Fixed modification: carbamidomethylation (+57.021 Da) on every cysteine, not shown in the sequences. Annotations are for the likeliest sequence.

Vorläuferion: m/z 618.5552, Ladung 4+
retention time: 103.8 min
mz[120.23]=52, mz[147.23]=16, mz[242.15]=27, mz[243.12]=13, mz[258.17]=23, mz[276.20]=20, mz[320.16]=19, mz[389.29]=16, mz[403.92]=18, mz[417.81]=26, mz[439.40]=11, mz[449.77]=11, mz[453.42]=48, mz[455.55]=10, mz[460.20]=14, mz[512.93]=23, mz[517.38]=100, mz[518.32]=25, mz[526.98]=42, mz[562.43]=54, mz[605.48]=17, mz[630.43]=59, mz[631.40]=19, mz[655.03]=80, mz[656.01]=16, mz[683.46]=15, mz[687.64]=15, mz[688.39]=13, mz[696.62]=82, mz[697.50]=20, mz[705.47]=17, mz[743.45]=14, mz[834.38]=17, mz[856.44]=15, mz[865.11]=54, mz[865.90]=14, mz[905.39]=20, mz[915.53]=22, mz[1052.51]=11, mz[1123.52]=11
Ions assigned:
517.38  y5
696.62  b12-H2O 2+
655.03  b11 2+
630.43  y6
562.43  b9 2+
865.11  b15 2+
120.23  immonium F
453.42  b7 2+
526.98  b8 2+
417.81  b6 2+
518.32  y5 iso1
258.17  y2-H2O
915.53  y9
276.20  y2
905.39  b7
631.40  y6 iso1
705.47  b12 2+
834.38  b6
389.29  y3
147.23  y1
460.20  y4
743.45  y7
1052.51  b8
1123.52  b9
Interpretation: DYFRDHAFANATFGDLLGALEK (confident)
Formula: C113H163N29O34 | Calculated monoisotopic mass: 2470.1917 Da | Mass error: -0.0 ppm | Share of listed intensity explained: 77% | Bond coverage: 14 of 21 | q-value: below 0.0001 | From protein: Aminopeptidase N (MSMEI_4573, I7FI17)

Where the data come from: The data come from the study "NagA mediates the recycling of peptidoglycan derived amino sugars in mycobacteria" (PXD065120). The biological material was derived from Mycolicibacterium smegmatis. Sample details: material: whole cells; medium: Middlebrook 7H9; time: mid-exponential phase (OD600 0.8); genotype: wild type. Enzyme used for proteolysis: trypsin. Instrument of acquisition: Orbitrap Fusion. Low-resolution MS/MS; allow 0.5 m/z on fragment masses.